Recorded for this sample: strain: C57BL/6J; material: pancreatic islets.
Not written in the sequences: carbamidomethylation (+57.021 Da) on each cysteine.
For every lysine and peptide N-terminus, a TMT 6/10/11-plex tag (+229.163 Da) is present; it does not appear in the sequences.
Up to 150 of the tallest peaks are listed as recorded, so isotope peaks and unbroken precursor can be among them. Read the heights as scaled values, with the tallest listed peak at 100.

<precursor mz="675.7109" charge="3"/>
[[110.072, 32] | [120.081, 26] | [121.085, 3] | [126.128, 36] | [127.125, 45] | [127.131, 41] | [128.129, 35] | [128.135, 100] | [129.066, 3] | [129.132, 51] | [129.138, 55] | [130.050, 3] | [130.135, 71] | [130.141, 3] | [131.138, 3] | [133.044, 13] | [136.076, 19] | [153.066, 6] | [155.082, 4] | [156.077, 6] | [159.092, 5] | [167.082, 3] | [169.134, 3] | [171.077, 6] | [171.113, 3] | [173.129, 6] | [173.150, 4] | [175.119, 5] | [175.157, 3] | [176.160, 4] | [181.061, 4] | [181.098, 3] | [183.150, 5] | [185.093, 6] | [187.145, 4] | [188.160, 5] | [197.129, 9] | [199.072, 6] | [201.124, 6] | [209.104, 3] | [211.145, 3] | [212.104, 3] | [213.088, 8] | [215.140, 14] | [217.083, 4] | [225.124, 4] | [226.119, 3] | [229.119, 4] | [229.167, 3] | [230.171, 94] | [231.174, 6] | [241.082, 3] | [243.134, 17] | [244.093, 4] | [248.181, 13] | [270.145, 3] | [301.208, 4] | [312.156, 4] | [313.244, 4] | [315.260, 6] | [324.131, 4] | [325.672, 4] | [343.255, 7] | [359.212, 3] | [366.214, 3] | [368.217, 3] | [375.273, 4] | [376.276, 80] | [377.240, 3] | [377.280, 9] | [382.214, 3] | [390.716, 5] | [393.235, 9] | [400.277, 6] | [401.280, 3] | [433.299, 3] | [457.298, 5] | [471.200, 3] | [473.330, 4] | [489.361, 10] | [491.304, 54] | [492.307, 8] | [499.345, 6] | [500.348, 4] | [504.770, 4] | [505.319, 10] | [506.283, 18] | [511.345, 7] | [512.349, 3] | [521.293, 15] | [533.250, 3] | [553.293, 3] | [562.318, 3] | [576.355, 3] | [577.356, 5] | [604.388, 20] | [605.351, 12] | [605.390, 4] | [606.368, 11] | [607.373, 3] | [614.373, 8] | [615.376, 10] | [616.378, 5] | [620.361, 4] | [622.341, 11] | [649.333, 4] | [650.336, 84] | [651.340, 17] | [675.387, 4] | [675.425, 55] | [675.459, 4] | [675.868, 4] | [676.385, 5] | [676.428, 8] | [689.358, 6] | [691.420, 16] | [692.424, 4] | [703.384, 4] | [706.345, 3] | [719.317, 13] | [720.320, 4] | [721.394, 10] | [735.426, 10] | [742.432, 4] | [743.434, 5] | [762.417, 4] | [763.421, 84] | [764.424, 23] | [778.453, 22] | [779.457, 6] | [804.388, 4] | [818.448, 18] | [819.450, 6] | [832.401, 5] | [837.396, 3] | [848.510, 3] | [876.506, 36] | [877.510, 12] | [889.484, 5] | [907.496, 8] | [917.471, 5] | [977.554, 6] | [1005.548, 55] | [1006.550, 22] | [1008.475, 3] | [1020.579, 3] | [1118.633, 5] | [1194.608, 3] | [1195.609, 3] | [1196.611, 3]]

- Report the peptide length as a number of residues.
  Its length is 13 residues.

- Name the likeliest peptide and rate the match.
  YQEIIELESSLN(+0.98)K (0.99)

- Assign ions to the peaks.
  m/z 376.276: y1 +K
m/z 491.304: y2 +N(+0.98)
m/z 604.388: y3 +L
m/z 691.420: y4 +S
m/z 778.453: y5 +S
m/z 907.496: y6 +E
m/z 1020.579: y7 +L
m/z 393.235: b1 +Y
m/z 521.293: b2 +Q
m/z 650.336: b3 +E
m/z 763.421: b4 +I
m/z 876.506: b5 +I
m/z 1005.548: b6 +E
m/z 1118.633: b7 +L
m/z 889.484: y6-18
m/z 622.341: a3
m/z 735.426: a4
m/z 848.510: a5
m/z 977.554: a6
m/z 173.129: int(SL-28)
m/z 199.072: int(ES-18)
m/z 201.124: int(SL)
m/z 215.140: int(EI-28)
m/z 217.083: int(ES)
m/z 225.124: int(EI-18)
m/z 229.119: int(LN(+0.98))
m/z 243.134: int(EI)
m/z 136.076: Y immonium
m/z 230.171: whole tag
m/z 126.128: reporter
m/z 127.125: reporter
m/z 127.131: reporter
m/z 128.129: reporter
m/z 128.135: reporter
m/z 129.132: reporter
m/z 129.138: reporter
m/z 130.135: reporter
m/z 130.141: reporter
m/z 131.138: reporter
m/z 231.174: whole tag M+1
m/z 377.280: y1 M+1
m/z 492.307: y2 M+1
m/z 605.390: y3 M+1
m/z 651.340: b3 M+1
m/z 692.424: y4 M+1
m/z 764.424: b4 M+1
m/z 779.457: y5 M+1
m/z 877.510: b5 M+1
m/z 1006.550: b6 M+1

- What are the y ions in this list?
  y1, y2, y3, y4, y5, y6 and y7.

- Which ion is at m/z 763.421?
  m/z 763.421 is b4: the first 4 residues (YQEI), charge 1+.